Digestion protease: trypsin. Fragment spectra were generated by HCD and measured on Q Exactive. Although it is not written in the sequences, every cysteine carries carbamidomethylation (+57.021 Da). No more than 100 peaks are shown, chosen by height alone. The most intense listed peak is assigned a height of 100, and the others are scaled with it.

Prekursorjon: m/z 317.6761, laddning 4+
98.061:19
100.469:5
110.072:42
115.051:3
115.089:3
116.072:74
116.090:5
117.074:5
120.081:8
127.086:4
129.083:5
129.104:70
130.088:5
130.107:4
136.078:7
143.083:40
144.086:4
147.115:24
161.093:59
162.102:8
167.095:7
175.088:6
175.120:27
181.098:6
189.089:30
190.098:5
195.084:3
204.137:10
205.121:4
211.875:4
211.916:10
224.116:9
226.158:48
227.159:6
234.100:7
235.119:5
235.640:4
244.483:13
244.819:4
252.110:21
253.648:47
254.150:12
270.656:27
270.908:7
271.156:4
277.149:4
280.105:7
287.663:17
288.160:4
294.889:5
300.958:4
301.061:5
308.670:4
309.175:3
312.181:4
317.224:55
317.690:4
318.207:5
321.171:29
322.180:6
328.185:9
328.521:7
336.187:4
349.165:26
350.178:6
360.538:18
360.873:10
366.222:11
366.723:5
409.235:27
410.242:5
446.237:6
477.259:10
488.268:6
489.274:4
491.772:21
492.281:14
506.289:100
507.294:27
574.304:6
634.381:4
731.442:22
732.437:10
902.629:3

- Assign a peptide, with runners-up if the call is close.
  STPGGHPKPPHR - secure

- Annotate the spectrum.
  110.072 -> imm(H) | 115.051 -> internal GG | 161.093 -> a2 | 175.120 -> y1 | 189.089 -> b2 | 205.121 -> y3++ | 226.158 -> internal PK | 227.159 -> internal PK isotope | 244.483 -> y6+++ | 244.819 -> y6+++ isotope | 252.110 -> internal GGH | 253.648 -> y4++ | 254.150 -> y4++ isotope | 270.656 -> y10++++ | 270.908 -> y10++++ isotope | 271.156 -> y10++++ 2nd isotope | 312.181 -> y2 | 328.185 -> y9+++ | 328.521 -> y9+++ isotope | 349.165 -> internal PGGH | 360.538 -> y10+++ | 360.873 -> y10+++ isotope | 366.222 -> y6++ | 366.723 -> y6++ isotope | 409.235 -> y3 | 410.242 -> y3 isotope | 491.772 -> y9++ | 506.289 -> y4 | 507.294 -> y4 isotope | 634.381 -> y5 | 731.442 -> y6